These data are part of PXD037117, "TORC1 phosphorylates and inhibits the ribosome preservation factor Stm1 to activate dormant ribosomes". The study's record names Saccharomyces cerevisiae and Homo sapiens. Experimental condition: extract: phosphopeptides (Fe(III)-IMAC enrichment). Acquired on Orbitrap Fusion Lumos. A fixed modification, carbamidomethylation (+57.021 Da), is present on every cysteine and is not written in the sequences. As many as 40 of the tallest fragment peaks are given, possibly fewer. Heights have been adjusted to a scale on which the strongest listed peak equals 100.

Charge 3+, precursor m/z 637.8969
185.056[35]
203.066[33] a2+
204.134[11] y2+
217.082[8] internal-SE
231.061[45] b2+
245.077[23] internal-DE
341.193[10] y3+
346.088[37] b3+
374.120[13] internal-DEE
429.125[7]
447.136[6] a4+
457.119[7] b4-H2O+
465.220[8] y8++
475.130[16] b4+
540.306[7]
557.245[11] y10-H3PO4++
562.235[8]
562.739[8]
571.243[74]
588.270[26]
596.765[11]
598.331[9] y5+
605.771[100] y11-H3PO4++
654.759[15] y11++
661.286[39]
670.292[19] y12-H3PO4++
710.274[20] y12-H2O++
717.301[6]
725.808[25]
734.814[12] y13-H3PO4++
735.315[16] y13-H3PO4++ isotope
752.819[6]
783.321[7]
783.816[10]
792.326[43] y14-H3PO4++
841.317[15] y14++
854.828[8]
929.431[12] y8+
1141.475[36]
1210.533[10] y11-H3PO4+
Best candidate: DDDEEPS(ph)DSEDKEHGK (prob. 95%)
PTMs: phosphorylation on S7; Calculated monoisotopic mass: 1910.6691 Da; Precursor error: -0.1 ppm; Intensity explained: 62%; Neutral mass: 1910.669 Da